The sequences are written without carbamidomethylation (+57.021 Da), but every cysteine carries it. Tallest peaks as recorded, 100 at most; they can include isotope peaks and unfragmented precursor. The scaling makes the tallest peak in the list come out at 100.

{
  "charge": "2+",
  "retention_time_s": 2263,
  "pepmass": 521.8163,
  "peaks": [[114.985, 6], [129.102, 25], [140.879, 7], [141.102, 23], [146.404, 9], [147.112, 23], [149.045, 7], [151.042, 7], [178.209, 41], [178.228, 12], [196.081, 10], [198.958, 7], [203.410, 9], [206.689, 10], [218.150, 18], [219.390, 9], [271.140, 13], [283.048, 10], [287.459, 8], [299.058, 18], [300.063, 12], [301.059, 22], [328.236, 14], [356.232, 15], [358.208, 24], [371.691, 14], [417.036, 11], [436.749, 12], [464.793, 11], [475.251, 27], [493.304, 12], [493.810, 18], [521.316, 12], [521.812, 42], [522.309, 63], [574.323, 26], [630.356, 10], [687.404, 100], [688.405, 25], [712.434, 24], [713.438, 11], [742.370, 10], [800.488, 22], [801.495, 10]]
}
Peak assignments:
mz,ion
147.112,y1 +K
218.150,y2 +A
574.323,y5 +DLQ
687.404,y6 +L
800.488,y7 +L
356.232,b2 +K(+114.04)L
129.102,y1-H2O
328.236,a2
688.405,y6 M+1
801.495,y7 M+1
Top hit: K(+114.04)LLDLQAK
Certainty: 99%
Modified residues: a diglycine remnant of ubiquitin on K1
Calculated monoisotopic mass: 1041.6182 Da
Explained intensity: 34%
Organism: Homo sapiens
Neutral mass: 1041.618 Da
Order not fixed by the main ion series: D4-Q6

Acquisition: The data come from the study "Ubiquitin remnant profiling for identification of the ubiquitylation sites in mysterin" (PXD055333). The sample was prepared from Homo sapiens. The study maps ubiquitylation sites in the ubiquitin ligase mysterin by ubiquitin remnant (K-ε-GG) profiling. HEK293T cells transiently expressed FLAG-tagged wild-type mysterin or its RING finger, RZ finger, ATPase, or combined mutants, or an empty mock control, each in duplicate. Sample conditions: strain: HEK293T; material: cells; genotype: mysterin ATPase mutant (K2426A/K2775A) overexpression; extract: K-ε-GG ubiquitin remnant peptide enrichment. Protease for the digest: trypsin. Which instrument and fragmentation? Orbitrap Fusion Lumos and HCD.